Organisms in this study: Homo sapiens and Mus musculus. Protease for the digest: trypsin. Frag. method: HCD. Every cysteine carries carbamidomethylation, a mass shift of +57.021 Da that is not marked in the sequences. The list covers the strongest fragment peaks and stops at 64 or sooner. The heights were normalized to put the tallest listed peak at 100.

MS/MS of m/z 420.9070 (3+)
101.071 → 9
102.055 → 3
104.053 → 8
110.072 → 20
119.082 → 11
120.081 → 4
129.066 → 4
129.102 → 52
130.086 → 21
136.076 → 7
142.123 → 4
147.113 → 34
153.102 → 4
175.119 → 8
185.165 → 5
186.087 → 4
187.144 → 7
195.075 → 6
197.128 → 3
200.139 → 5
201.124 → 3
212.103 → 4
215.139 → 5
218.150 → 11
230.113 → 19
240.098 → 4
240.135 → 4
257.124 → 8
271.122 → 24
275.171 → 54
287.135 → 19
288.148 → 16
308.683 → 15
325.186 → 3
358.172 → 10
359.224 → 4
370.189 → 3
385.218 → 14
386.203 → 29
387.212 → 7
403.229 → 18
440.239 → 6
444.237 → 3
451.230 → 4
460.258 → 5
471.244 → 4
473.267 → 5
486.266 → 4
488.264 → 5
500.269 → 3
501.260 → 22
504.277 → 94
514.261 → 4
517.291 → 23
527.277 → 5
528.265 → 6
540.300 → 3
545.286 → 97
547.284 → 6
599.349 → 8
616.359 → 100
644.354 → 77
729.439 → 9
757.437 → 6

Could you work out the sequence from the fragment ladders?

The uncharged mass of the precursor at m/z 420.9070 (3+) is 1259.699 Da.

y series, C-terminal residue first, counted from water plus a proton (19.018):
y1 147.113: +128.095 = K
y2 218.150: +71.037 = A
y3 275.171: +57.021 = G
y4 403.229: +128.058 = Q
y5 504.277: +101.048 = T
MH+ exceeds the last y ion by 756.43, corresponding to an unassigned stretch

b series, N-terminal residue first, counted from a proton (1.007):
b2 288.148: +287.141 = possibly M + R, or T + W
b4 488.264: +200.116 = possibly L/I + S, or T + V
b5 545.286: +57.022 = G
b6 644.354: +99.068 = V
b7 757.437: +113.083 = L/I

Reading, N- to C-terminus: [287.141 Da][200.116 Da]GVLTQGAK (unresolved stretches are given as masses). Read L as L or I.

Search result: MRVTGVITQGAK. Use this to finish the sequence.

287.141 Da is MR, whose residues add up to 287.142.
200.116 Da is VT, whose residues add up to 200.116.
Its calculated mass is 1259.702 Da, and the precursor gives 1259.699.

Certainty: near certain, 99%
Explained peaks:
y1+	147.113
y2+	218.150
y3+	275.171
y4+	403.229
y5+	504.277
b2+	288.148
b4+	488.264
b5+	545.286
b6+	644.354
b7+	757.437
y1-H2O+	129.102
y1-NH3+	130.086
y2-H2O+	200.139
y2-NH3+	201.124
y4-H2O+	385.218
y4-NH3+	386.203
y5-H2O+	486.266
y6-H2O+	599.349
b2-NH3+	271.122
b3-NH3+	370.189
b5-H2O+	527.277
a3+	359.224
a5+	517.291
a6+	616.359
a7+	729.439
internal GA	129.066
internal QG	186.087
internal IT-CO	187.144
internal IT-H2O	197.128
internal TQ-H2O	212.103
internal IT	215.139
internal TQ	230.113
internal QGA	257.124
internal TQG	287.135
internal TQGA	358.172
imm Q	101.071
imm M	104.053